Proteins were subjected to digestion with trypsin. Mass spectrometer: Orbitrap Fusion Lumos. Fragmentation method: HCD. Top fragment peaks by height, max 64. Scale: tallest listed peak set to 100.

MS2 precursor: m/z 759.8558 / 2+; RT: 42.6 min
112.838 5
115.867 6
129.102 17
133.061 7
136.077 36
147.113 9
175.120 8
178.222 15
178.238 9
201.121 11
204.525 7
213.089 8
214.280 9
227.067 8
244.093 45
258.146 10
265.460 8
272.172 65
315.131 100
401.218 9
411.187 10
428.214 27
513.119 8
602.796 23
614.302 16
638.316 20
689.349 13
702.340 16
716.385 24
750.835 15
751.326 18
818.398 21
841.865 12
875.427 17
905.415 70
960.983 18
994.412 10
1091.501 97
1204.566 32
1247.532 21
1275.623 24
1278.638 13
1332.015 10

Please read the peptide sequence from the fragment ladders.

Precursor m/z 759.8558 at 2+ works out to 1517.697 Da neutral mass.

y series read C-terminus first; origin at water plus a proton (19.018):
y1 175.120: +156.102 = R
y2 272.172: +97.052 = P
y3 401.218: +129.046 = E
y5 689.349: +288.131 = maybe C(+57.02) + K; order not shown
y6 818.398: +129.049 = E
y7 905.415: +87.017 = S
y8 1091.501: +186.086 = W
y9 1204.566: +113.065 = L/I
Whole peptide (MH+) minus the last y ion: 314.14 = maybe Q + W; order not shown

b series, N-terminal residue first, counted from a proton (1.007):
b2 244.093: +243.086 = maybe D + Q, or E + N, or G + W; order not shown
b3 315.131: +71.038 = A
b4 428.214: +113.083 = L/I
b5 614.302: +186.088 = W
b? 1247.532: +633.230 = an unresolved gap
From the end of the b ladder to the whole peptide (MH+, less water): 253.16 = maybe P + R; order not shown

Putting the steps together: (243.086 Da)ALWSE(288.131 Da)EPR. This is not a full sequence. Mass does not tell L from I, so L stands for either.

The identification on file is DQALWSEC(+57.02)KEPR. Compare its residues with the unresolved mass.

DQ weighs 243.086, for the gap of 243.086.
C(+57.02)K weighs 288.126, for the gap of 288.131.
Whole peptide: calculated 1517.693 Da, measured 1517.697.

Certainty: 0.99
Fragment ions: y1 = 175.120, y2 = 272.172, y3 = 401.218, y5 = 689.349, y6 = 818.398, y7 = 905.415, y8 = 1091.501, y9 = 1204.566, y9^2 = 602.796, y10 = 1275.623, y10^2 = 638.316, y11^2 = 702.340, b2 = 244.093, b3 = 315.131, b4 = 428.214, b5 = 614.302, b10 = 1247.532, b2-NH3 = 227.067, b4-NH3 = 411.187, prec-H2O^2 = 750.835, prec-NH3^2 = 751.326, int KE = 258.146